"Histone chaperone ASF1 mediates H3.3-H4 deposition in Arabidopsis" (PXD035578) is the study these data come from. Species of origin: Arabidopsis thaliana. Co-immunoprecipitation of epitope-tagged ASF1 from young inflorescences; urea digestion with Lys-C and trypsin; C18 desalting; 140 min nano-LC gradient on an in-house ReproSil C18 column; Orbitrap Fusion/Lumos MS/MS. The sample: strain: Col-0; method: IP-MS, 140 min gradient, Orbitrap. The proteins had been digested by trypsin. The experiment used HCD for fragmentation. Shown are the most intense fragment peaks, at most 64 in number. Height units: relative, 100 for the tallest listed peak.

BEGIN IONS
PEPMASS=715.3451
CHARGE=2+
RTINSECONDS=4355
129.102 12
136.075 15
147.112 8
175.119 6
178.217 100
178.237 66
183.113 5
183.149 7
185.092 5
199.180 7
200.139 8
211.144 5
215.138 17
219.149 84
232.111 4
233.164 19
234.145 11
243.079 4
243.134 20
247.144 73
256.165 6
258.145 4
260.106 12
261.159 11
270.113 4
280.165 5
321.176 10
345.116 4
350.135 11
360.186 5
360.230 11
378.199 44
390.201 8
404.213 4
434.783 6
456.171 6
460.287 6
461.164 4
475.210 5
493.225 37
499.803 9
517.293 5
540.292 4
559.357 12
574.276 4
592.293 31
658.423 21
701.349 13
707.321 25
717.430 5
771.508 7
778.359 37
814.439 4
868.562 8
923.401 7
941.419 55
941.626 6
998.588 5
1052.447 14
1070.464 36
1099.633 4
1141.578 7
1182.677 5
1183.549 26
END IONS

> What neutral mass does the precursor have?
1428.676 Da [(m/z − 1.00728) × 2].

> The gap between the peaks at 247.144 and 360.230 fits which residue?
Peak-to-peak difference 113.086; matches leucine or isoleucine (L/I), residue mass 113.084.

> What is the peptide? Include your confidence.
{"VFLEYADVDGSSK": "99%"}

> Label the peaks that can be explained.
{"y1": 147.11, "y2": 234.15, "y3": 321.18, "y4": 378.20, "y5": 493.23, "y6": 592.29, "y7": 707.32, "y8": 778.36, "y9": 941.42, "y10": 1070.46, "y11": 1183.55, "b2": 247.14, "b3": 360.23, "y1-18": 129.10, "y4-18": 360.19, "y5-18": 475.21, "y10-18": 1052.45, "a2": 219.15, "internal LE-28": 215.14, "internal FL-28": 233.16, "internal LE": 243.13, "internal FL": 261.16, "internal YAD": 350.14, "internal FLE": 390.20, "immonium Y": 136.08}

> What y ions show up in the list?
y1, y2, y3, y4, y5, y6, y7, y8, y9, y10 and y11.

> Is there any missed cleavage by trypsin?
None present.